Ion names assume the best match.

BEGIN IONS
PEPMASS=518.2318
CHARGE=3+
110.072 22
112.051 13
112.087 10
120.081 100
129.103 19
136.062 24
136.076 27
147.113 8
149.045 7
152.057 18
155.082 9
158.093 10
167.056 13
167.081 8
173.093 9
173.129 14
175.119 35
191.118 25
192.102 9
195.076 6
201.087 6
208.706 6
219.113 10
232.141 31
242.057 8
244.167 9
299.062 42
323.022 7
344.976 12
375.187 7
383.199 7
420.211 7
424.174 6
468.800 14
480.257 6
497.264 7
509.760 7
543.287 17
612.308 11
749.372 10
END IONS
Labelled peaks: none
Leading candidate: unidentified

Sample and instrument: The sample analysed here came from Neurospora crassa. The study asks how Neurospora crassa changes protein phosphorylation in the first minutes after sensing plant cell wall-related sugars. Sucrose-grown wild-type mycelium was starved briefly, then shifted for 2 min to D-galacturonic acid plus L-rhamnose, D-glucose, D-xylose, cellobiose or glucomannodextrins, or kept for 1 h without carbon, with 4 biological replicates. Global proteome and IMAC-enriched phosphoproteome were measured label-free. Instrument of acquisition: Q Exactive.